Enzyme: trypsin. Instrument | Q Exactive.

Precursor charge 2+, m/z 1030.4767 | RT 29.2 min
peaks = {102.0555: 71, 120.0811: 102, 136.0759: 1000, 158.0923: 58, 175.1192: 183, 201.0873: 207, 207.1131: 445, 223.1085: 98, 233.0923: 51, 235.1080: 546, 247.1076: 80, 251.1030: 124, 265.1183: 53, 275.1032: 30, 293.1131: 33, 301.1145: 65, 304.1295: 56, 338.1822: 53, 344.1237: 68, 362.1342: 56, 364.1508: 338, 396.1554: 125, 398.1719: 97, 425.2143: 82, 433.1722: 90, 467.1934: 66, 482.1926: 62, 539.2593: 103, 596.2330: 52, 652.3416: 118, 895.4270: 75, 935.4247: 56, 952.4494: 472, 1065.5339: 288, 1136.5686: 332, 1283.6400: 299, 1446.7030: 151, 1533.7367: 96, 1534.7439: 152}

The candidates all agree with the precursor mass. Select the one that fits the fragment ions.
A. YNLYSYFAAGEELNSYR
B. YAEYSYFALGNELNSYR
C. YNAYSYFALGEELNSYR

Selected: B, YAEYSYFALGNELNSYR. A count of matched b and y ions gives 5 for A, 14 for B and 5 for C.

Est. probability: 0.99
Ion assignments: {"102.0555": "imm(E)", "120.0811": "imm(F)", "136.0759": "imm(Y)", "158.0923": "y1-NH3", "175.1192": "y1", "201.0873": "AE internal", "207.1131": "a2", "223.1085": "YS-CO internal", "233.0923": "YS-H2O internal", "235.1080": "b2", "251.1030": "YS internal", "265.1183": "EY-CO internal", "275.1032": "EY-H2O internal", "293.1131": "EY internal", "301.1145": "GNE internal", "338.1822": "y2", "364.1508": "b3", "398.1719": "SYF internal", "425.2143": "y3", "539.2593": "y4", "596.2330": "b5-H2O", "652.3416": "y5", "895.4270": "y7", "935.4247": "y8-NH3", "952.4494": "y8", "1065.5339": "y9", "1136.5686": "y10", "1283.6400": "y11", "1446.7030": "y12", "1533.7367": "y13", "1534.7439": "y13 iso1"}